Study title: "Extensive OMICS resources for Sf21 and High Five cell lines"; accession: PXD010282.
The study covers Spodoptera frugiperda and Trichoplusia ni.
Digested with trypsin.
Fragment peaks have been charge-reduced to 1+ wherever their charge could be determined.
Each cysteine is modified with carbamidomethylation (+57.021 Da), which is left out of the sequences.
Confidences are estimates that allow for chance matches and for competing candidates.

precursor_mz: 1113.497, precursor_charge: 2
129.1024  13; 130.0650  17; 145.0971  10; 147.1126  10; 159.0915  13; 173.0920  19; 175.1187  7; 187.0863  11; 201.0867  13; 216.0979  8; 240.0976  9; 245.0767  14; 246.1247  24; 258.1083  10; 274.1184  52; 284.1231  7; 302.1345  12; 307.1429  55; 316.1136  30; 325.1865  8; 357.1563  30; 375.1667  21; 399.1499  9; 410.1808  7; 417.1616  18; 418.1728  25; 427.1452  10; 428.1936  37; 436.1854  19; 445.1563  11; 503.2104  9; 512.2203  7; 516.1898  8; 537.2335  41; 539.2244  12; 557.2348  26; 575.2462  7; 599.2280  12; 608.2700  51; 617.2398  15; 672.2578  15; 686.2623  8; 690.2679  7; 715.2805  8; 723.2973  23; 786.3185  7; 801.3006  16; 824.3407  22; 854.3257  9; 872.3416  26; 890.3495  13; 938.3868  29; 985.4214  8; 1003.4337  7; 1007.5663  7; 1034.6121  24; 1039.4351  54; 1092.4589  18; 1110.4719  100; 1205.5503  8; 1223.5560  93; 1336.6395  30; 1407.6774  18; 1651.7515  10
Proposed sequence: SWTAEDEAIIATNTDATECK
Estimated probability: 0.99
Other candidates: none
Modified residues: only the fixed ones | Chemical formula: C92H144N24O38S | Calculated monoisotopic mass: 2224.9794 Da | Intensity explained: 83% | Bond coverage: 17 of 19 | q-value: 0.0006 | From protein: Leucine carboxyl methyltransferase 1 (LOC118278292, A0A2H1WG20) | Location: 6-25 | Organism: Spodoptera frugiperda | Precursor neutral mass: 2224.979 Da | Residues whose order the peaks leave open: S1-W2, A4-E5
Fragment annotation: y1+ (147.1126); y2+ (307.1429); y3+ (436.1854); y4+ (537.2335); y5+ (608.2700); y6+ (723.2973); y7+ (824.3407); y8+ (938.3868); y9+ (1039.4351); y10+ (1110.4719); y11+ (1223.5560); y12+ (1336.6395); y13+ (1407.6774); y15+ (1651.7515); b2+ (274.1184); b3+ (375.1667); b5+ (575.2462); b6+ (690.2679); b8+ (890.3495); b9+ (1003.4337); y1-H2O+ (129.1024); y3-H2O+ (418.1728); y10-H2O+ (1092.4589); y11-H2O+ (1205.5503); b3-H2O+ (357.1563); b4-H2O+ (428.1936); b5-H2O+ (557.2348); b6-H2O+ (672.2578); b7-H2O+ (801.3006); b8-H2O+ (872.3416); b9-H2O+ (985.4214); a2+ (246.1247); internal TA-CO (145.0971); internal TA (173.0920); internal AE (201.0867); internal TN (216.0979); internal ED (245.0767); internal TAE-H2O (284.1231); internal TAE (302.1345); internal AED (316.1136); internal TAED (417.1616); internal AEDE (445.1563); imm W (159.0915)